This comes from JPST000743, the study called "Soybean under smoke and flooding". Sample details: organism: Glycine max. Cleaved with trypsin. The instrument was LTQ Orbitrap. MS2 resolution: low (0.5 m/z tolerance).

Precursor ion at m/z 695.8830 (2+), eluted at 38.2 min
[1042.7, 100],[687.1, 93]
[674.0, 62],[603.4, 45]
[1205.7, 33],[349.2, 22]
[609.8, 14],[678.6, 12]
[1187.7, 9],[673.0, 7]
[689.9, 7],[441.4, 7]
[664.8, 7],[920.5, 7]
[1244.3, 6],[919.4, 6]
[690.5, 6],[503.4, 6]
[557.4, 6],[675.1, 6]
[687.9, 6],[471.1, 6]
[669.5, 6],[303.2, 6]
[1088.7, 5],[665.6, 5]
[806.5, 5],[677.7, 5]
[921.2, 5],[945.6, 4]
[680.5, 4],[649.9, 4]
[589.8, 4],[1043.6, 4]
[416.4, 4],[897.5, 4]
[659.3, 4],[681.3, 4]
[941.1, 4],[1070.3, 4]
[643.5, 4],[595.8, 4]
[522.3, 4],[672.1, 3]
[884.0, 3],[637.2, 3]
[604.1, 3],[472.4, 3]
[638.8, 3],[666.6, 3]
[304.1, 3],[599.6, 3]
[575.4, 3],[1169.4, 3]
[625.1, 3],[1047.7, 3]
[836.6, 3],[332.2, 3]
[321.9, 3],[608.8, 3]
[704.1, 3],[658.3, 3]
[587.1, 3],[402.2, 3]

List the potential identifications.
GQYPVETISIVGK (very strong)

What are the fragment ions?
1042.7 y10 | 687.1 parent-18(2+) | 603.4 y11(2+) | 1205.7 y11 | 349.2 b3 | 1187.7 b11 | 503.4 y5 | 303.2 y3 | 1088.7 b10 | 945.6 y9 | 1043.6 y10 iso1 | 416.4 y4 | 332.2 b3-17

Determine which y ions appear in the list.
y3, y4, y5, y9, y10 and y11.